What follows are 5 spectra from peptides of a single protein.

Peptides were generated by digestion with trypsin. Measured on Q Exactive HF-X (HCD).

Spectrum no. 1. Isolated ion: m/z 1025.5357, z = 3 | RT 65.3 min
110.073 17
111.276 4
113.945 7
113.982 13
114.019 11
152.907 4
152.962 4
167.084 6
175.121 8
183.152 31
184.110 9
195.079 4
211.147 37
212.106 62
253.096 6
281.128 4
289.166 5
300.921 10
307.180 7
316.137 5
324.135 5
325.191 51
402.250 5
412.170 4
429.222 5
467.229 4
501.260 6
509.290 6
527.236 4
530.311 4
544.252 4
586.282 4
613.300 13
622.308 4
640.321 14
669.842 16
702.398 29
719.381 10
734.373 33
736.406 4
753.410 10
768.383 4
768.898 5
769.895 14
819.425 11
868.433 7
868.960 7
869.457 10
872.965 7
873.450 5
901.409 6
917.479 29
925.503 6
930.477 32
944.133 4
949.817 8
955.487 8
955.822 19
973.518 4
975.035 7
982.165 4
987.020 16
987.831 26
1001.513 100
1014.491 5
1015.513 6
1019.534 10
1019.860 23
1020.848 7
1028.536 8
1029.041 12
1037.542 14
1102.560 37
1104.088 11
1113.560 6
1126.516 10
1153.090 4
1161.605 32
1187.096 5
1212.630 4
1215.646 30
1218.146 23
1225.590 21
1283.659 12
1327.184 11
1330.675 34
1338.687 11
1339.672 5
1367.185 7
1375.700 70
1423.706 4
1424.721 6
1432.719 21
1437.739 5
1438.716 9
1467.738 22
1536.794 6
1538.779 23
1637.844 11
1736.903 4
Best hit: LPNPSMIDEEVIVVAHDLTPSDTAQLNR
Confidence in the match: highly likely
Alternatives: PLNPSMIDEEVIVVAHDLTPSDTAQLNR, less likely
Matched peaks (best match): 175.121 -> y1 | 289.166 -> y2 | 402.250 -> y3 | 530.311 -> y4 | 702.398 -> y6 | 1001.513 -> y9 | 501.260 -> y9++ | 1102.560 -> y10 | 1215.646 -> y11 | 1330.675 -> y12 | 1467.738 -> y13 | 734.373 -> y13++ | 1538.779 -> y14 | 769.895 -> y14++ | 1637.844 -> y15 | 819.425 -> y15++ | 1736.903 -> y16 | 868.960 -> y16++ | 925.503 -> y17++ | 975.035 -> y18++ | 1104.088 -> y20++ | 1161.605 -> y21++ | 1218.146 -> y22++ | 1283.659 -> y23++ | 1327.184 -> y24++ | 1375.700 -> y25++ | 1432.719 -> y26++ | 955.487 -> y26+++ | 987.831 -> y27+++ | 211.147 -> b2 | 325.191 -> b3 | 640.321 -> b6 | 753.410 -> b7 | 868.433 -> b8 | 1126.516 -> b10 | 1225.590 -> b11 | 1338.687 -> b12 | 1437.739 -> b13 | 872.965 -> b16++ | 930.477 -> b17++ | 987.020 -> b18++ | 1037.542 -> b19++ | 1187.096 -> b22++ | 1153.090 -> y21-NH3++ | 1367.185 -> y25-NH3++ | 1423.706 -> y26-H2O++ | 307.180 -> b3-H2O | 622.308 -> b6-H2O | 1028.536 -> b19-H2O++ | 183.152 -> a2 | 1019.534 -> parent-H2O+++ | 1019.860 -> parent-NH3+++ | 184.110 -> int. PN-CO | 212.106 -> int. PN | 253.096 -> int. HD | 316.137 -> int. PSM | 324.135 -> int. AHD | 429.222 -> int. PSMI | 467.229 -> int. HDLT | 527.236 -> int. PNPSM | 544.252 -> int. PSMID | 110.073 -> Imm-H | 869.457 -> y16++ isotope | 955.822 -> y26+++ isotope | 1029.041 -> b19-H2O++ isotope

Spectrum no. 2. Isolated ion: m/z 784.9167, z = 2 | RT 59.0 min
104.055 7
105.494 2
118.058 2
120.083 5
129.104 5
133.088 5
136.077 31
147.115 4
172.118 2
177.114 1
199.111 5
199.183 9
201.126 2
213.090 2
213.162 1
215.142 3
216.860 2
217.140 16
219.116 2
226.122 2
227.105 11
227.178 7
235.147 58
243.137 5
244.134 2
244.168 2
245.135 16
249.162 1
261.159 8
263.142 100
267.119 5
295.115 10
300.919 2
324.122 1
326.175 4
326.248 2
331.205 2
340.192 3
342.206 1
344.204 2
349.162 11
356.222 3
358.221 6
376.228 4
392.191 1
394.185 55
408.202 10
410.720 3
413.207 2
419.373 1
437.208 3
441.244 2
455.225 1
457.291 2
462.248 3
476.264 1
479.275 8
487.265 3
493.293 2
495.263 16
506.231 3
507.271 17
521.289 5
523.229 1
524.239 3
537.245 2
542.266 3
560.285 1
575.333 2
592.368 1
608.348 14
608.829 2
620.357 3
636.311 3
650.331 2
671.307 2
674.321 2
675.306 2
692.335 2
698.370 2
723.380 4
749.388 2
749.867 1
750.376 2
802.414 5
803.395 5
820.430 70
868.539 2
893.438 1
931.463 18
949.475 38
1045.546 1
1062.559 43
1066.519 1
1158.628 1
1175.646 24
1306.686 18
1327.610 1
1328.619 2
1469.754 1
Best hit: VYMLIEPDLSFNK
Confidence in the match: almost certain
Matched peaks: 147.115 -> y1 | 261.159 -> y2 | 495.263 -> y4 | 608.348 -> y5 | 723.380 -> y6 | 820.430 -> y7 | 410.720 -> y7++ | 949.475 -> y8 | 1062.559 -> y9 | 1175.646 -> y10 | 1306.686 -> y11 | 1469.754 -> y12 | 263.142 -> b2 | 394.185 -> b3 | 507.271 -> b4 | 620.357 -> b5 | 129.104 -> y1-H2O | 244.134 -> y2-NH3 | 802.414 -> y7-H2O | 931.463 -> y8-H2O | 1158.628 -> y10-NH3 | 245.135 -> b2-H2O | 235.147 -> a2 | 479.275 -> a4 | 199.111 -> int. EP-CO | 199.183 -> int. LI-CO | 201.126 -> int. LS | 213.090 -> int. PD | 215.142 -> int. IE-CO | 227.105 -> int. EP | 227.178 -> int. LI | 243.137 -> int. IE | 267.119 -> int. YM-CO | 295.115 -> int. YM | 326.175 -> int. PDL | 340.192 -> int. IEP | 356.222 -> int. LIE | 358.221 -> int. MLI | 408.202 -> int. YML | 413.207 -> int. PDLS | 487.265 -> int. MLIE | 521.289 -> int. YMLI | 674.321 -> int. PDLSFN | 104.055 -> Imm-M | 120.083 -> Imm-F | 136.077 -> Imm-Y

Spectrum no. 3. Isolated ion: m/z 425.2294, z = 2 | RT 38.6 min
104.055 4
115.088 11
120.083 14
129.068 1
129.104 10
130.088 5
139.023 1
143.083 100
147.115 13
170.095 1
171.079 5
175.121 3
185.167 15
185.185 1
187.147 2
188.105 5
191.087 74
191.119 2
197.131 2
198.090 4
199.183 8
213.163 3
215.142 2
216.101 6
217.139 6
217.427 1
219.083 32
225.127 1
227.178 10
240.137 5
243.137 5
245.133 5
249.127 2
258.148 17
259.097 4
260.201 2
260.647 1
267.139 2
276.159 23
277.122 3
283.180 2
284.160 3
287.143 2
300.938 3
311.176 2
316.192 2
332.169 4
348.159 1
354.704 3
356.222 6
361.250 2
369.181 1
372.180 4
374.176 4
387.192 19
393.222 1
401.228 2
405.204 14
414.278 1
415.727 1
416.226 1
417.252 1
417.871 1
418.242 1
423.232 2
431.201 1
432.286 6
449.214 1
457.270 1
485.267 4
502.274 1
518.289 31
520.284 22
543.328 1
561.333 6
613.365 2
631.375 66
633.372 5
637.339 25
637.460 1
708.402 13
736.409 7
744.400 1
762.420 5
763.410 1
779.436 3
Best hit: SMLLEEK
Confidence in the match: almost certain
Matched peaks: 147.115 -> y1 | 276.159 -> y2 | 405.204 -> y3 | 518.289 -> y4 | 631.375 -> y5 | 316.192 -> y5++ | 762.420 -> y6 | 219.083 -> b2 | 332.169 -> b3 | 129.104 -> y1-H2O | 130.088 -> y1-NH3 | 258.148 -> y2-H2O | 387.192 -> y3-H2O | 613.365 -> y5-H2O | 744.400 -> y6-H2O | 191.087 -> a2 | 416.226 -> parent-H2O++ | 199.183 -> int. LL-CO | 215.142 -> int. LE-CO | 225.127 -> int. LE-H2O | 227.178 -> int. LL | 243.137 -> int. LE | 259.097 -> int. EE | 356.222 -> int. LLE | 372.180 -> int. LEE | 485.267 -> int. LLEE | 104.055 -> Imm-M
Further peaks fit a co-eluting peptide: AAFEATLK (2+), giving 143.083 -> b2 | 260.201 -> y2 | 361.250 -> y3 | 432.286 -> y4 | 561.333 -> y5 | 708.402 -> y6 | 779.436 -> y7

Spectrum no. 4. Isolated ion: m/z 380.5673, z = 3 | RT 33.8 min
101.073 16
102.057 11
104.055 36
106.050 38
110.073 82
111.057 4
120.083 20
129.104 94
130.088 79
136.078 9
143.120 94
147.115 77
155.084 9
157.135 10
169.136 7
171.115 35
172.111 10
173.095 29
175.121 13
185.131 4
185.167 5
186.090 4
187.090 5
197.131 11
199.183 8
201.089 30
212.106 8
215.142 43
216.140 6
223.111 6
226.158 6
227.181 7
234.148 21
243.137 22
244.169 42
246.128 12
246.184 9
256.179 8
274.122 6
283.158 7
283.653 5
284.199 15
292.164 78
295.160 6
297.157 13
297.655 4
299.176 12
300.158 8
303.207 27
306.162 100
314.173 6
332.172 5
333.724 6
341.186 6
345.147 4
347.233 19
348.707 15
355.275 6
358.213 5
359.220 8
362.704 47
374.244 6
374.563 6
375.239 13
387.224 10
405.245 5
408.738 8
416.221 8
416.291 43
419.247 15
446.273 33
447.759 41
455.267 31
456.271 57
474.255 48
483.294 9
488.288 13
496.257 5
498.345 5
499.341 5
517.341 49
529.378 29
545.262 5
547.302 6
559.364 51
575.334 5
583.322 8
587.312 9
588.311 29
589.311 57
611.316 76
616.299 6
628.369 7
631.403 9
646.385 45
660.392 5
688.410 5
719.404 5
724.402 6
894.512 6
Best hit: RVMSHLLGVK
Confidence in the match: almost certain
Matched peaks: 147.115 -> y1 | 246.184 -> y2 | 303.207 -> y3 | 416.291 -> y4 | 529.378 -> y5 | 333.724 -> y6++ | 256.179 -> b2 | 387.224 -> b3 | 474.255 -> b4 | 611.316 -> b5 | 306.162 -> b5++ | 724.402 -> b6 | 362.704 -> b6++ | 419.247 -> b7++ | 894.512 -> b8 | 447.759 -> b8++ | 129.104 -> y1-H2O | 130.088 -> y1-NH3 | 483.294 -> y9-H2O++ | 297.157 -> b5-H2O++ | 488.288 -> b9-H2O++ | 583.322 -> a5 | 374.563 -> parent-H2O+++ | 284.199 -> int. LLG | 104.055 -> Imm-M | 110.073 -> Imm-H

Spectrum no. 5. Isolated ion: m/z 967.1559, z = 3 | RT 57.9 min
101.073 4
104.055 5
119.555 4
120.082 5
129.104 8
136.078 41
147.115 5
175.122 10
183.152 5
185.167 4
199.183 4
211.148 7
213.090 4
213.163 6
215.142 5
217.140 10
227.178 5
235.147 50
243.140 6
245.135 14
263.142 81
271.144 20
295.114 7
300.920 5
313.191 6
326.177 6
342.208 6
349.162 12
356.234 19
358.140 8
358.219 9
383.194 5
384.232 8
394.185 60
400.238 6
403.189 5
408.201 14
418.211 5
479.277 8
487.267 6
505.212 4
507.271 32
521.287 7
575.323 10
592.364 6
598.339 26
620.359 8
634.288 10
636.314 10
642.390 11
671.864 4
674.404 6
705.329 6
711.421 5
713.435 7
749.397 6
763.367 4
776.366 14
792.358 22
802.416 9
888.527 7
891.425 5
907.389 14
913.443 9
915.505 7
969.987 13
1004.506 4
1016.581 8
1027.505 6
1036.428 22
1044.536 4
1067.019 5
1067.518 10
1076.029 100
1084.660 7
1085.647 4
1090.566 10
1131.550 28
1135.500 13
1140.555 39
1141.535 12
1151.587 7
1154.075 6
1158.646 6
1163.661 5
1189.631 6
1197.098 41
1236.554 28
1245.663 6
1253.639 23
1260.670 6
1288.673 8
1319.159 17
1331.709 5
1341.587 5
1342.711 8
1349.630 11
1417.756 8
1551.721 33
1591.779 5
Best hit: VYMLIEPDLSFNKITVEDSASENER
Confidence in the match: almost certain
Matched peaks: 175.122 -> y1 | 418.211 -> y3 | 634.288 -> y5 | 705.329 -> y6 | 792.358 -> y7 | 907.389 -> y8 | 1036.428 -> y9 | 1135.500 -> y10 | 1236.554 -> y11 | 1349.630 -> y12 | 1591.779 -> y14 | 913.443 -> y16++ | 969.987 -> y17++ | 1027.505 -> y18++ | 1076.029 -> y19++ | 1140.555 -> y20++ | 1197.098 -> y21++ | 1253.639 -> y22++ | 1319.159 -> y23++ | 263.142 -> b2 | 394.185 -> b3 | 507.271 -> b4 | 620.359 -> b5 | 749.397 -> b6 | 1067.019 -> y19-H2O++ | 1067.518 -> y19-NH3++ | 1131.550 -> y20-H2O++ | 245.135 -> b2-H2O | 235.147 -> a2 | 479.277 -> a4 | 592.364 -> a5 | 199.183 -> int. LI-CO | 213.090 -> int. PD | 215.142 -> int. IT | 227.178 -> int. LI | 295.114 -> int. YM | 326.177 -> int. PDL | 356.234 -> int. NKI | 358.219 -> int. MLI | 408.201 -> int. YML | 487.267 -> int. MLIE | 521.287 -> int. YMLI | 104.055 -> Imm-M | 120.082 -> Imm-F | 136.078 -> Imm-Y
Further peaks fit a co-eluting peptide: KIFPGSIVEIPDEGTYFIQDASQSQK (3+), giving 147.115 -> y1 | 763.367 -> y7 | 891.425 -> y8 | 1084.660 -> b10 | 1151.587 -> y10

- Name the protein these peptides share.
  Phosphoenolpyruvate-protein phosphotransferase (ptsP, A0AAW9K5H8, Carnobacterium maltaromaticum).

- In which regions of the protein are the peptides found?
  VYMLIEPDLSFNK (19-31), VYMLIEPDLSFNKITVEDSASENER (19-43), RVMSHLLGVK (138-147), LPNPSMIDEEVIVVAHDLTPSDTAQLNR (148-175), SMLLEEK (406-412).

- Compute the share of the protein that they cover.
  Coverage 12% (70/573 residues).